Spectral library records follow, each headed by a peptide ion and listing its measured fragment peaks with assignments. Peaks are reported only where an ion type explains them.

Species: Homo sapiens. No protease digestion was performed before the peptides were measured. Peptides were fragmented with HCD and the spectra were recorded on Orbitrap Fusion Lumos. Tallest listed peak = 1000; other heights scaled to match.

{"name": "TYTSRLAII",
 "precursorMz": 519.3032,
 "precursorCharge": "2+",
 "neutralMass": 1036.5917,
 "mz": [132.10, 136.08, 237.12, 245.19, 265.12, 388.21, 609.30, 672.44, 722.38, 765.43, 773.49, 775.41, 793.42, 878.51, 888.49, 906.50, 936.55],
 "intensity": [220, 108, 800, 81, 143, 42, 37, 156, 46, 64, 1000, 94, 390, 103, 44, 253, 49],
 "annotation": ["y1", "Y immonium", "a2", "y2", "b2", "b7-18^2", "b5", "y6", "b6", "a7", "y7", "b7-18", "b7", "a8", "b8-18", "b8", "y8"]}
Confidence: 99%

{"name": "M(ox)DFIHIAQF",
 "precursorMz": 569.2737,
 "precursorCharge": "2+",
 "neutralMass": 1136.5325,
 "mz": [110.07, 120.08, 166.09, 263.07, 276.13, 277.12, 294.15, 330.64, 410.14, 523.22, 596.28, 660.28, 773.36, 780.41, 844.40, 972.46],
 "intensity": [191, 1000, 579, 218, 282, 299, 126, 139, 196, 107, 144, 474, 259, 115, 390, 164],
 "annotation": ["H immonium", "F immonium", "y1", "b2", "y2-18", "y2-17", "y2", "b5^2", "b3", "b4", "b5-64", "b5", "b6", "b7-64", "b7", "b8"]}
Confidence: 99%

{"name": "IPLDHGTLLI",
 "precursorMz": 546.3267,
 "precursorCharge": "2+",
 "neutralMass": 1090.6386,
 "mz": [132.10, 183.15, 211.14, 227.18, 245.19, 324.23, 358.69, 367.70, 415.23, 424.24, 489.79, 576.31, 621.30, 633.34, 706.39, 716.37, 734.38, 750.42, 819.47, 829.46, 847.47, 881.50, 932.56, 942.54, 960.55, 978.56],
 "intensity": [324, 66, 114, 60, 242, 128, 86, 224, 63, 146, 120, 42, 63, 39, 49, 168, 525, 38, 157, 233, 1000, 64, 48, 39, 308, 207],
 "annotation": ["y1", "a2", "b2", "y2-18", "y2", "b3", "b7-18^2", "b7^2", "b8-18^2", "b8^2", "y9^2", "b5", "PLDHGT internal", "b6", "a7", "b7-18", "b7", "y7-18", "a8", "b8-18", "b8", "y8", "a9", "b9-18", "b9", "y9"]}
Confidence: 99%

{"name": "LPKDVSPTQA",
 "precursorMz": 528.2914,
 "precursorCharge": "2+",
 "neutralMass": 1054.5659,
 "mz": [183.15, 187.11, 200.10, 201.09, 218.11, 230.11, 319.16, 327.17, 369.21, 410.73, 416.21, 419.74, 463.24, 471.75, 474.76, 483.76, 503.24, 553.34, 622.35, 640.37, 737.42, 820.46, 838.47, 845.43, 942.49],
 "intensity": [266, 175, 603, 583, 494, 138, 131, 149, 223, 424, 387, 252, 189, 287, 227, 272, 170, 395, 240, 988, 154, 612, 1000, 150, 414],
 "annotation": ["a2", "VS internal", "y2-18", "y2-17", "y2", "TQ internal", "y3", "PTQ internal", "b7^2", "b8-18^2", "y4", "b8^2", "y9-17^2", "y9^2", "b9-18^2", "b9^2", "y5", "b5", "b6-18", "b6", "b7", "b8-18", "b8", "y8", "y9"]}
Confidence: 99%

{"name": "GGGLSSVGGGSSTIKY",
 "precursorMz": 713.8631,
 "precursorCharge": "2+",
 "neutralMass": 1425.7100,
 "mz": [136.08, 172.07, 257.16, 259.10, 285.16, 310.18, 344.19, 354.18, 372.19, 423.26, 441.21, 459.22, 524.31, 540.28, 597.30, 611.34, 698.37, 755.39, 812.42, 851.42, 869.44, 968.51, 1055.54, 1124.55, 1142.57],
 "intensity": [55, 39, 284, 66, 102, 238, 109, 50, 96, 44, 57, 39, 38, 100, 44, 43, 52, 65, 137, 38, 1000, 296, 404, 53, 573],
 "annotation": ["Y immonium", "b3", "a4", "GGGS internal", "b4", "y2", "a5", "b5-18", "b5", "y3", "b6-18", "b6", "y4", "b7-18", "b8-18", "y5", "y6", "y7", "y8", "y9-18", "y9", "y10", "y11", "y12-18", "y12"]}
Confidence: 99%